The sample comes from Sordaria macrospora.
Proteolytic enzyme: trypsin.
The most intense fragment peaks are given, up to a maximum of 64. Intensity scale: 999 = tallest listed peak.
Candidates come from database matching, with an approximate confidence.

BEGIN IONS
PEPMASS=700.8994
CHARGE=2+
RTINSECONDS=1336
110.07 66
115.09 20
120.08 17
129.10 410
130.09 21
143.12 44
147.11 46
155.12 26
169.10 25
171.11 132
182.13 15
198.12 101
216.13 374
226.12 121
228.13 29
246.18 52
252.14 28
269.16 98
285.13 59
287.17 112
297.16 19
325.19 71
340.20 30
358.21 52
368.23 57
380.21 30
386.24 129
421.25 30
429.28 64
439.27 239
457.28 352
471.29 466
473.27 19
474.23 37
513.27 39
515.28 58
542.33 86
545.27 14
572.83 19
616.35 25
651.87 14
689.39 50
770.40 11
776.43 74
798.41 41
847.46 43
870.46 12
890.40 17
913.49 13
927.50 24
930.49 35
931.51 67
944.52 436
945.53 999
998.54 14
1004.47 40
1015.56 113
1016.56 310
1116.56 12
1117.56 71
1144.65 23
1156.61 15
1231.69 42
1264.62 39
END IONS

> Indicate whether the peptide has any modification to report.
No, none to report.

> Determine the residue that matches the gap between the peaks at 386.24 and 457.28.
The step is 71.04; alanine (A) has residue mass 71.04 and matches it.

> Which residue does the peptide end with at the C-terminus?
Lysine (K)

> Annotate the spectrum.
Imm-F (120.08), y1-H2O (129.10), y1-NH3 (130.09), a2 (143.12), y1 (147.11), internal AP (169.10), b2 (171.11), internal PQ-CO (198.12), internal SK (216.13), internal PQ (226.12), internal QV (228.13), y2 (246.18), internal ASK-H2O (269.16), internal ASK (287.17), internal APQ (297.16), internal PQV (325.19), internal ASKA (358.21), y7-NH3(2+) (380.21), b4 (386.24), a5 (429.28), b5-H2O (439.27), b5 (457.28), y4 (471.29), internal PASFA (474.23), y5 (542.33), y7 (776.43), y8 (847.46), y9-NH3 (927.50), y9 (944.52), y10-NH3 (998.54), y10 (1015.56)

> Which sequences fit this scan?
1. VASKAPASFAPQVK - 99%

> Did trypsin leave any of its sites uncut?
Cleavage was missed after K4, for a total of 1.

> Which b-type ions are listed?
b2, b4 and b5.